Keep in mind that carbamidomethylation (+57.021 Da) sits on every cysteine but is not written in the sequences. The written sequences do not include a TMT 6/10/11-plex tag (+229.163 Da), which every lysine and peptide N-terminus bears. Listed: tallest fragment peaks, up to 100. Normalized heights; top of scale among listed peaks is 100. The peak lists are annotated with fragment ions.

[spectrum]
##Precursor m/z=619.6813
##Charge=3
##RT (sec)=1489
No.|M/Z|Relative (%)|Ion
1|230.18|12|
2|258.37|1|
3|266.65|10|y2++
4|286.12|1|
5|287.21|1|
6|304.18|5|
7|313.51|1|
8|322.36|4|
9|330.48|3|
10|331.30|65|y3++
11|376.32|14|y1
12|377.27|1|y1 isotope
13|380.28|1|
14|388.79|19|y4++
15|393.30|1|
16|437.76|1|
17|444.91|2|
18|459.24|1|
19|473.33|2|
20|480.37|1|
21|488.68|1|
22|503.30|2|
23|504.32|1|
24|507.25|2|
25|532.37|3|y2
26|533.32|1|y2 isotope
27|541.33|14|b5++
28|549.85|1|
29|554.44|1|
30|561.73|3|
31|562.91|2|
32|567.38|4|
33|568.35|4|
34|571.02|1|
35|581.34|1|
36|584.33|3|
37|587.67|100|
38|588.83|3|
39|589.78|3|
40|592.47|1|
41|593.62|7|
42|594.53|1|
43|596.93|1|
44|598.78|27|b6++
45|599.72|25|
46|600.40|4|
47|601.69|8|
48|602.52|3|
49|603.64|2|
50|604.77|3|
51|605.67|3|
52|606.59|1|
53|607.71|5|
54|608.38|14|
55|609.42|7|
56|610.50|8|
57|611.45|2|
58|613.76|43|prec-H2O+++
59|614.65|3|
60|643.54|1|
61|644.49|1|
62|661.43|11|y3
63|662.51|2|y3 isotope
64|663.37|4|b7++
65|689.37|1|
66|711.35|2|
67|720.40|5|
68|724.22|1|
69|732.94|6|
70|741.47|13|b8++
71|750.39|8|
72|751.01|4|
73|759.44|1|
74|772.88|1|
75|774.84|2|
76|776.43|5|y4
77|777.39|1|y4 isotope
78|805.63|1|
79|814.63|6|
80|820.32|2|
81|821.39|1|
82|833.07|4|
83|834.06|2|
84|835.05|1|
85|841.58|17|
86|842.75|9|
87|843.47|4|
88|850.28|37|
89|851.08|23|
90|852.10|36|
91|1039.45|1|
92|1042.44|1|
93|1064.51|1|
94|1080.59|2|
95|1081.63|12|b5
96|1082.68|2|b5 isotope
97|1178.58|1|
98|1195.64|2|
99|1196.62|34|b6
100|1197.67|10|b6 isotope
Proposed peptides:
* YSEKDDERK (prob. 99%)
Modified residues: only the fixed ones | Mass error: -1.5 ppm | Bond coverage: 4 of 8 | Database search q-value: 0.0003 | Protein: Soluble calcium-activated nucleotidase 1 (CANT1, Q8WVQ1) | Location: 307-315 | Taxon: Homo sapiens | Observed mass: 1856.022 Da

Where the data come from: Taxon: Homo sapiens. Sample details: fraction: 17. The proteins were cleaved with trypsin. Spectra were recorded on Orbitrap Fusion Lumos using CID fragmentation. MS2 resolution: low (0.5 m/z tolerance).